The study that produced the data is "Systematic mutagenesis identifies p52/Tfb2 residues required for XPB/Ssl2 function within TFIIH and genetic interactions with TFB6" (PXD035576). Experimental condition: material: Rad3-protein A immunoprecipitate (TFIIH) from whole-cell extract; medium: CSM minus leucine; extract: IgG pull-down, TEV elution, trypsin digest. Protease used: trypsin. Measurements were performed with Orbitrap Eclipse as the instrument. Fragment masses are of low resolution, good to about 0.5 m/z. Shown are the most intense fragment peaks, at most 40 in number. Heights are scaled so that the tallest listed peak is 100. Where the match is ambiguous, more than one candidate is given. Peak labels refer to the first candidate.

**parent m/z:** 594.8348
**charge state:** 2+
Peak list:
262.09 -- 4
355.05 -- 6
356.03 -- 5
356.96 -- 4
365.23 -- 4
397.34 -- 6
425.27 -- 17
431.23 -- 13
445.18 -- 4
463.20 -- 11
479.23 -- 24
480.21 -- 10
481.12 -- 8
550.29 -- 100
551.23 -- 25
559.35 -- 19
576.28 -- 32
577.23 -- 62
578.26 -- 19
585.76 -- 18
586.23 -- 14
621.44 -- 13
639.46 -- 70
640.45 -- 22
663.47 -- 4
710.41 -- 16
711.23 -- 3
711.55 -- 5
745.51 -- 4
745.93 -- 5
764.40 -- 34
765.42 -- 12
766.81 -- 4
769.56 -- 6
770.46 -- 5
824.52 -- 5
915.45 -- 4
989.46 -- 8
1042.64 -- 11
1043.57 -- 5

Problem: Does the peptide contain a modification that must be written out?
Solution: No modifications to list.

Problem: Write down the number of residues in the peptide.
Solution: 11 residues in total.

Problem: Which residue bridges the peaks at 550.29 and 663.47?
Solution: The observed gap, 113.18, agrees with the residue mass of leucine or isoleucine (L/I), 113.08.

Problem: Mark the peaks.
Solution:
365.23	y3 +FAQ
479.23	y4 +N
550.29	y5 +A
663.47	y6 +I
764.40	y7 +T
425.27	b4
639.46	b6 +TI
710.41	b7 +A
824.52	b8 +N
1042.64	b10 +FA
621.44	b6-H2O
397.34	a4
585.76	prec-H2O^2
551.23	y5 isotope
640.45	b6 isotope
711.23	b7 isotope
765.42	y7 isotope
1043.57	b10 isotope

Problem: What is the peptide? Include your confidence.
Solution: LTPITIANFAQ - confident, 99%

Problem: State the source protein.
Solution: Translation machinery-associated protein 46 (TMA46, Q12000), residues 238 to 248.